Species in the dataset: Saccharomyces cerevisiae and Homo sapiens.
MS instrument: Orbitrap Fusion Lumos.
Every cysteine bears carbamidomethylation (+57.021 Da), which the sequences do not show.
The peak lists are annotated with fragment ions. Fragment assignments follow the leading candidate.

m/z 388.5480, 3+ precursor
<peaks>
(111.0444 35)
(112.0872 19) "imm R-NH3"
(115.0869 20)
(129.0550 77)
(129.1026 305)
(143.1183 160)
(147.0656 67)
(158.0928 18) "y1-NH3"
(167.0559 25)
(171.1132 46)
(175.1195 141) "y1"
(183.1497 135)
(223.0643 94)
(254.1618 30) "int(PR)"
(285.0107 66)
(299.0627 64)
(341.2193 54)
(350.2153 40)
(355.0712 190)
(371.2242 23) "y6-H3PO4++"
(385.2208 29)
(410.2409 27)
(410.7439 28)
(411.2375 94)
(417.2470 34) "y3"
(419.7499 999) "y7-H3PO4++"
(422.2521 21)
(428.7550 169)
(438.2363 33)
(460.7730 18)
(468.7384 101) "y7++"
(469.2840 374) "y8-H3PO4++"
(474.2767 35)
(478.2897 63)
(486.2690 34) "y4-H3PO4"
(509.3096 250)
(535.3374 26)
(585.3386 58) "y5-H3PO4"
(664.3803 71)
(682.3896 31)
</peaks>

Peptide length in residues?
It contains 9 residues.

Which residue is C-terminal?
Arginine [R].

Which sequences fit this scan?
KVPRVS(ph)LER - 0.99

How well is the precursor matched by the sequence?
The error is -0.2 ppm relative to the theoretical m/z of 388.5481.

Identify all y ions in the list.
y1, y3 and y7.

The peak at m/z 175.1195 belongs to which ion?
The ion at m/z 175.1195 is y1, corresponding to the last residue (R), charge 1+.